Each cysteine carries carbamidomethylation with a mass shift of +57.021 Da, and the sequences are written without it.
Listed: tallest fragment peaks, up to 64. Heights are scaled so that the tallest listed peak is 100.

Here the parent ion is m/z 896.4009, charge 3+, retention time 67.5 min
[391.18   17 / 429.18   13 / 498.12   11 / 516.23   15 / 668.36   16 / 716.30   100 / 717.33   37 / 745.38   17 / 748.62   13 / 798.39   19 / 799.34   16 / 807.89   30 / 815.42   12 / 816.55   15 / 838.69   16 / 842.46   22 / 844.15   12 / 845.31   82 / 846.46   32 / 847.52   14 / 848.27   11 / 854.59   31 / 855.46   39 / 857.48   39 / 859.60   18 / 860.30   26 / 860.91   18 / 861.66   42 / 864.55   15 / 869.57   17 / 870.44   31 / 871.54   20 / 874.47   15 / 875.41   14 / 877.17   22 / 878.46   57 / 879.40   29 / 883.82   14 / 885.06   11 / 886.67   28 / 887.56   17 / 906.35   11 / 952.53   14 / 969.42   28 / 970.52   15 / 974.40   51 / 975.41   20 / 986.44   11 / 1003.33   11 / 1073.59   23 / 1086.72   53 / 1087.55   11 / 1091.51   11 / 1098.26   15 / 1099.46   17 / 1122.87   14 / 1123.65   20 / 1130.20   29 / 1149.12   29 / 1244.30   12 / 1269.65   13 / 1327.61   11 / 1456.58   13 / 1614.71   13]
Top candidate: SLDLSPDAAVEEEEEVEEPEVDEK
How sure: 99%
Modified residues: none | Monoisotopic mass: 2686.1869 Da | Backbone bonds with an ion: 11 of 23 | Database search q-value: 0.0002 | Observed mass: 2686.181 Da | Residues whose order the peaks leave open: S1-L2, D3-L4, P6-A9, P19-E20, D22-K24
Annotation:
[391.18   17 = y3 / 429.18   13 = b4 / 498.12   11 = b5-H2O / 516.23   15 = b5 / 668.36   16 = n/a / 716.30   100 = y6 / 717.33   37 = y6 iso1 / 745.38   17 = n/a / 748.62   13 = n/a / 798.39   19 = n/a / 799.34   16 = n/a / 807.89   30 = b15²⁺ / 815.42   12 = n/a / 816.55   15 = n/a / 838.69   16 = n/a / 842.46   22 = n/a / 844.15   12 = n/a / 845.31   82 = y7 / 846.46   32 = y7 iso1 / 847.52   14 = n/a / 848.27   11 = n/a / 854.59   31 = n/a / 855.46   39 = n/a / 857.48   39 = b16²⁺ / 859.60   18 = n/a / 860.30   26 = y14²⁺ / 860.91   18 = n/a / 861.66   42 = n/a / 864.55   15 = n/a / 869.57   17 = n/a / 870.44   31 = b9 / 871.54   20 = b9 iso1 / 874.47   15 = n/a / 875.41   14 = n/a / 877.17   22 = n/a / 878.46   57 = n/a / 879.40   29 = n/a / 883.82   14 = n/a / 885.06   11 = n/a / 886.67   28 = n/a / 887.56   17 = n/a / 906.35   11 = n/a / 952.53   14 = n/a / 969.42   28 = b10 / 970.52   15 = b10 iso1 / 974.40   51 = y8 / 975.41   20 = y8 iso1 / 986.44   11 = b18²⁺ / 1003.33   11 = n/a / 1073.59   23 = y9 / 1086.72   53 = y19²⁺ / 1087.55   11 = n/a / 1091.51   11 = n/a / 1098.26   15 = n/a / 1099.46   17 = b20²⁺ / 1122.87   14 = n/a / 1123.65   20 = n/a / 1130.20   29 = y20²⁺ / 1149.12   29 = b21²⁺ / 1244.30   12 = y22²⁺ / 1269.65   13 = n/a / 1327.61   11 = n/a / 1456.58   13 = n/a / 1614.71   13 = b15]

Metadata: Digest: trypsin. How were the ions fragmented? By CID. Fragments were measured at unit resolution, so match them within 0.5 m/z.